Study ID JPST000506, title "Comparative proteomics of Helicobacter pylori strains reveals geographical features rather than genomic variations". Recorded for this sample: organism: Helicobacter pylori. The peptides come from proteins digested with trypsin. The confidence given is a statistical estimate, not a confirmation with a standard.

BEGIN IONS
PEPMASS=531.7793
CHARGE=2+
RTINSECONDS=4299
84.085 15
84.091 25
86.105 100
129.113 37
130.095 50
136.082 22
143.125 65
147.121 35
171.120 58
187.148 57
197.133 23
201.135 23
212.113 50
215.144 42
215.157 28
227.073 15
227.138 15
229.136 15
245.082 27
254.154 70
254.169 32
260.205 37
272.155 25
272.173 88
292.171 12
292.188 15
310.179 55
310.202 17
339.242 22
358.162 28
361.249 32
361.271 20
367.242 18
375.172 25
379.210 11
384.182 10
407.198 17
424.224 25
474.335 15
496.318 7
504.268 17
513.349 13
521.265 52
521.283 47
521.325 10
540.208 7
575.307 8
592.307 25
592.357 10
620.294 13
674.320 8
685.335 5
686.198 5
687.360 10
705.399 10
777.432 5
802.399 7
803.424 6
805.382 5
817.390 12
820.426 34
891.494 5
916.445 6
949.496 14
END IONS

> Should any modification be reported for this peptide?
No.

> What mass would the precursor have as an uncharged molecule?
With 1.00728 as the proton mass, (m/z − 1.00728) × 2 = 1061.544 Da.

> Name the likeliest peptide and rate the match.
LEDLAPNYK
Reliability: almost certain

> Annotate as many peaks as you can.
310.18 = y2 | 424.22 = y3 | 521.27 = y4 | 592.31 = y5 | 705.40 = y6 | 820.43 = y7 | 358.16 = b3 | 916.45 = b8 | 407.20 = y3-NH3 | 802.40 = y7-H2O | 215.14 = a2